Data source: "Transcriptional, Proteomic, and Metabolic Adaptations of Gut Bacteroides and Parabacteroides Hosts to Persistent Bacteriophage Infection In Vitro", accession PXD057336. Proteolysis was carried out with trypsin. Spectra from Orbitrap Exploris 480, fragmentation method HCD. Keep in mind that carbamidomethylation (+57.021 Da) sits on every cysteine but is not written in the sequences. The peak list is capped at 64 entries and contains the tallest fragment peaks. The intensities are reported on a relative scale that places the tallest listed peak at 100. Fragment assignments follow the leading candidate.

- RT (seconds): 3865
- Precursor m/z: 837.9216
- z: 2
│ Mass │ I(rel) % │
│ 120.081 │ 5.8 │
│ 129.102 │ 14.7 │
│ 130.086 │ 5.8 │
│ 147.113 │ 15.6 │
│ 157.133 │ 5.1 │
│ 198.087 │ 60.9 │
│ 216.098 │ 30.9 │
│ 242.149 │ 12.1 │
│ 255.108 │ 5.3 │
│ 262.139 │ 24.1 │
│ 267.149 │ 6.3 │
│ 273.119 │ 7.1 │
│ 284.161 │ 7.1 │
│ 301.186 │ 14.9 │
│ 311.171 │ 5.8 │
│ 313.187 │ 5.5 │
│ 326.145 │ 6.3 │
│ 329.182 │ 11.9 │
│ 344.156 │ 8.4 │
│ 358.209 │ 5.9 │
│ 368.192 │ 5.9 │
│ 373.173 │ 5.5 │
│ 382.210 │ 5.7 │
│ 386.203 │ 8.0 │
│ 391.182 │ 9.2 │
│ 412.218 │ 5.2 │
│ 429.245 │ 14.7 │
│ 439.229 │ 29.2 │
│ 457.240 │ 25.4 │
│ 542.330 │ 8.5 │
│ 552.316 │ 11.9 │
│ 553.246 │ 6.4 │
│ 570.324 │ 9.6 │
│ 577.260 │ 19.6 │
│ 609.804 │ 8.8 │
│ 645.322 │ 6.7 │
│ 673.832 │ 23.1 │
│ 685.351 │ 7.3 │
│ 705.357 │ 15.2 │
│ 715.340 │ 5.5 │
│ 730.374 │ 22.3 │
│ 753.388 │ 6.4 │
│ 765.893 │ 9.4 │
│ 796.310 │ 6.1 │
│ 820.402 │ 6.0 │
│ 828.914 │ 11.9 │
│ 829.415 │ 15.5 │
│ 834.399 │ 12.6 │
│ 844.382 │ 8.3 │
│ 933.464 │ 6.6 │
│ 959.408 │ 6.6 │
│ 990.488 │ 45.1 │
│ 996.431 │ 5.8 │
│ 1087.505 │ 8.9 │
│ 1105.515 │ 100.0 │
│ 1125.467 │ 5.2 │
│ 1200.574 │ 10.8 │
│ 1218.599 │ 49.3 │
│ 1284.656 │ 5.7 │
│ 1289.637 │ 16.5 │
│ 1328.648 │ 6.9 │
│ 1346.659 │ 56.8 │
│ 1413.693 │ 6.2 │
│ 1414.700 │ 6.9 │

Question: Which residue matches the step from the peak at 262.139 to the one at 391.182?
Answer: Here the gap is 129.043, a match for glutamate (E) with its residue mass of 129.043.

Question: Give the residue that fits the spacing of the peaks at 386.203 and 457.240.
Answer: Between the peaks lies a gap of 71.037, matching alanine (A), for which the residue mass is 71.037.

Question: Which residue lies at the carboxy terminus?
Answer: It is lysine (K).

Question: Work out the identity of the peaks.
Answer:
1105.515: y9
198.087: b3-H2O
1346.659: y12
1218.599: y10
990.488: y8
216.098: b3
439.229: b6-H2O
457.240: b6
262.139: y2
673.832: y12^2
730.374: y13^2
577.260: y4
1289.637: y11
147.113: y1
829.415: prec-H2O^2 13C
705.357: y5
301.186: a4
429.245: a6
129.102: y1-H2O
834.399: y6
242.149: internal-ALG
828.914: prec-H2O^2
329.182: b4
552.316: b7-H2O
570.324: b7
765.893: y14^2
391.182: y3
1087.505: y9-H2O
609.804: y10^2
542.330: a7
386.203: b5
685.351: b8
1328.648: y12-H2O
1414.700: b14 13C
645.322: y11^2
933.464: y7
1413.693: b14
368.192: b5-H2O
358.209: a5
130.086: y1-NH3
311.171: b4-H2O
1284.656: b13
373.173: y3-H2O
313.187: internal-ALGA

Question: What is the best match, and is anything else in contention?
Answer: GSALGALN[Deamidated]GVEKWEDK
ID confidence: almost certain, 99%

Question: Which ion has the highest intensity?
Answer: m/z 1105.515, ion y9, the last 9 residues (NGVEKWEDK), charge 1+.